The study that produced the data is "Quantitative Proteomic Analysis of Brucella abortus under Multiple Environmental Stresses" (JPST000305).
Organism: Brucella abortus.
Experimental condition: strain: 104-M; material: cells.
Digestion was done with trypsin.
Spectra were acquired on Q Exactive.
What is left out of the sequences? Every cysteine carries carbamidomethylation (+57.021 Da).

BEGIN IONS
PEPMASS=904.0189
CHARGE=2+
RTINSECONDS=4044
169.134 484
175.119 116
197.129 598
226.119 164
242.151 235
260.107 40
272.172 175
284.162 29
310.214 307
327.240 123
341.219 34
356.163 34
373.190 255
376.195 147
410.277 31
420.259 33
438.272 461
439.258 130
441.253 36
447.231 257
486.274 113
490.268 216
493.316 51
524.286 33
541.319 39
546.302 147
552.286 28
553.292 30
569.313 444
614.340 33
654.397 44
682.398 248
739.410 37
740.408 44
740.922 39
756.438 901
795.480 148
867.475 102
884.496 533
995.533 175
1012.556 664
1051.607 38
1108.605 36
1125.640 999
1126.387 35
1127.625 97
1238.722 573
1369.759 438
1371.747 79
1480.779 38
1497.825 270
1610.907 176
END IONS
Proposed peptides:
1) PVLQMILQQPIVASNR (near certain)
Chemical formula: C80H139N23O22S | Calculated mass: 1806.0186 Da | Share of listed intensity explained: 88% | Bond coverage: 12 of 15 | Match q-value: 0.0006 | Protein: Small ribosomal subunit protein uS9 (rpsI, Q57DW2) | Location: 70-85 | Organism: Brucella abortus | Precursor neutral mass: 1806.023 Da
Annotated peaks:
169.134	a2
175.119	y1
197.129	b2
226.119	int(QP)
242.151	int(LQ)
260.107	int(QM)
310.214	b3
341.219	int(VLQ)
373.190	int(LQM)
376.195	y3
410.277	a4
420.259	b4-H2O
438.272	b4
447.231	y4
486.274	int(LQMI)
541.319	a5
546.302	y5
552.286	b5-NH3
569.313	b5
682.398	b6
739.410	y7-NH3
740.408	y13-H2O++
756.438	y7
795.480	b7
867.475	y8-NH3
884.496	y8
995.533	y9-NH3
1012.556	y9
1051.607	b9
1108.605	y10-NH3
1125.640	y10
1238.722	y11
1369.759	y12
1497.825	y13
1610.907	y14